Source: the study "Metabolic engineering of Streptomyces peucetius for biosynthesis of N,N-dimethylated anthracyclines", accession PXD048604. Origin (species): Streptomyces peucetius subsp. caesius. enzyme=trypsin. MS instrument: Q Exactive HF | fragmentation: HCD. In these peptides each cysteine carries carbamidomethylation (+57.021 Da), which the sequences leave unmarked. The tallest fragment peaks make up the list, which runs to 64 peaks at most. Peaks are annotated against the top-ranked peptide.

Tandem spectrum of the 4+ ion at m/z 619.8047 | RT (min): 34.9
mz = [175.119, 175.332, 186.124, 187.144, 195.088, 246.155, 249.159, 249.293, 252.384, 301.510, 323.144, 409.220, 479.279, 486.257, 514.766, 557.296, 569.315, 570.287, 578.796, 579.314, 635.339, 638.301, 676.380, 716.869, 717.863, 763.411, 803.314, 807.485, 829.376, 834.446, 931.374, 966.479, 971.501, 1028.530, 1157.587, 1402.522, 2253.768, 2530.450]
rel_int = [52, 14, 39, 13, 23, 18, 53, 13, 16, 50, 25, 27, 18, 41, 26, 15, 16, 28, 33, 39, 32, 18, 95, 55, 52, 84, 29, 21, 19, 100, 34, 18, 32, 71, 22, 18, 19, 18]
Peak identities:
834.446 → y8
676.380 → y6
763.411 → y7
1028.530 → y10
716.869 → y13²⁺
175.119 → y1
486.257 → y9²⁺
186.124 → b2
931.374 → b10
578.796 → y11²⁺
971.501 → y9
635.339 → y12²⁺
803.314 → b9
570.287 → y11-NH3²⁺
409.220 → y3
514.766 → y10²⁺
323.144 → internal QGH
195.088 → internal GH
246.155 → y2
Sequences that fit: {"GKEGDGSGDQLYIQGHASPGIYAR": "99%"}
Mods: none
Elemental formula: C106H162N32O37
Matched intensity: 65%
Backbone bonds with an ion: 14 of 23
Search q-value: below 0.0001
Protein's organism: Streptomyces peucetius
Measured neutral mass: 2475.190 Da